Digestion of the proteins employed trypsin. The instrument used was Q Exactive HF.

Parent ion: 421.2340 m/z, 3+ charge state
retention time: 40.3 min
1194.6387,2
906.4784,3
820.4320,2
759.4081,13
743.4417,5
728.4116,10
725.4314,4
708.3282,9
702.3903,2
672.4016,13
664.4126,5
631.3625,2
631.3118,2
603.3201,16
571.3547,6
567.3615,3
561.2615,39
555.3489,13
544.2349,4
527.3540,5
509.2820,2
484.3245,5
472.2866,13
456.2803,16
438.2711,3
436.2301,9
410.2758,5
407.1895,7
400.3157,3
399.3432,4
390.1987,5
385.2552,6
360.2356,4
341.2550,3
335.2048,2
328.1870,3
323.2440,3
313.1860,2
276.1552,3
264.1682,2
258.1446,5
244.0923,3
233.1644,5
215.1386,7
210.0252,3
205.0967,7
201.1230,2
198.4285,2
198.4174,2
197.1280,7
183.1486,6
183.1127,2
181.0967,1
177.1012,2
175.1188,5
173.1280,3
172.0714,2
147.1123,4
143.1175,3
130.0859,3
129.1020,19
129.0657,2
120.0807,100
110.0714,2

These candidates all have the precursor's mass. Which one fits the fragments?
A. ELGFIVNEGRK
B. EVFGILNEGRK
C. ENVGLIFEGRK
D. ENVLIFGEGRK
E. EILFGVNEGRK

E: EILFGVNEGRK. b and y ions matched to peaks: 4 for A, 3 for B, 3 for C, 3 for D and 6 for E.

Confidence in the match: 99%
Matched peaks:
mz,ion
147.1123,y1
360.2356,y3
603.3201,y5
702.3903,y6
759.4081,y7
906.4784,y8
129.1020,y1-H2O
130.0859,y1-NH3
215.1386,a2
120.0807,Imm-F
Apparently also in the isolation window: KVLDVFGNNEK [z=3] - y2 276.1552, b3 341.2550, y3 390.1987, b4 456.2803, b5 555.3489, y5 561.2615, y6 708.3282